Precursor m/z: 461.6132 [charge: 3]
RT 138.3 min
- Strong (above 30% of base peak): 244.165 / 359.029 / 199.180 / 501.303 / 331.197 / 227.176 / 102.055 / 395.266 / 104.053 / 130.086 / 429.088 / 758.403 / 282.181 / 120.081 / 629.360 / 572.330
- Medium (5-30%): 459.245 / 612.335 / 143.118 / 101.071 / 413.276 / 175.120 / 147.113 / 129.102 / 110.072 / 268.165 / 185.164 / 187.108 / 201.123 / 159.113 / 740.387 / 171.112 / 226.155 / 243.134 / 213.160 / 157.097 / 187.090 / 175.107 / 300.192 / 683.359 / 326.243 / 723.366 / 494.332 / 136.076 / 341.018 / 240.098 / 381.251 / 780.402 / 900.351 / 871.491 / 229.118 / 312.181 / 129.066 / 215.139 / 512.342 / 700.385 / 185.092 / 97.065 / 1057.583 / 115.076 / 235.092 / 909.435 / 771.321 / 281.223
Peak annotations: 147.113 y1 +K | 244.165 y2 +P | 331.197 y3 +S | 501.303 y5 +GL | 629.360 y6 +Q | 758.403 y7 +E | 871.491 y8 +L | 1057.583 y10 +SV | 227.176 b2 +LL | 326.243 b3 +V | 413.276 b4 +S | 512.342 b5 +V | 129.102 y1-H2O | 130.086 y1-NH3 | 226.155 y2-H2O | 157.097 y3-H2O^2 | 612.335 y6-NH3 | 740.387 y7-H2O | 395.266 b4-H2O | 494.332 b5-H2O | 199.180 a2 | 143.118 int(GL-CO) | 159.113 int(VS-CO) | 171.112 int(GL) | 185.092 int(SP) | 185.164 int(LV-CO) | 187.108 int(VS) | 201.123 int(LS) | 213.160 int(LV) | 215.139 int(LE-CO) | 243.134 int(LE) | 282.181 int(LVS-H2O) | 300.192 int(LVS) | 101.071 imm(Q) | 102.055 imm(E)
Best hit: LLVSVLEQGLSPK (confidence 99%)
PTMs: none
Elemental formula: C63H111N15O19
Theoretical neutral mass: 1381.8181 Da
Mass error: -0.2 ppm
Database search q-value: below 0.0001
Measured neutral mass: 1381.818 Da
Order taken from the database: G9-L10

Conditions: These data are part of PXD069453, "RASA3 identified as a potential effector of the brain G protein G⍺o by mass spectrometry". The sample derives from Mus musculus. Conditions of this sample: material: whole brain lysate immunoprecipitate; treatment: anti-Gαo IP, GDP; dose: 100 µM nucleotide; extract: gel plug in-gel tryptic digest. The peptides result from digestion with trypsin. The data come from Q Exactive Plus.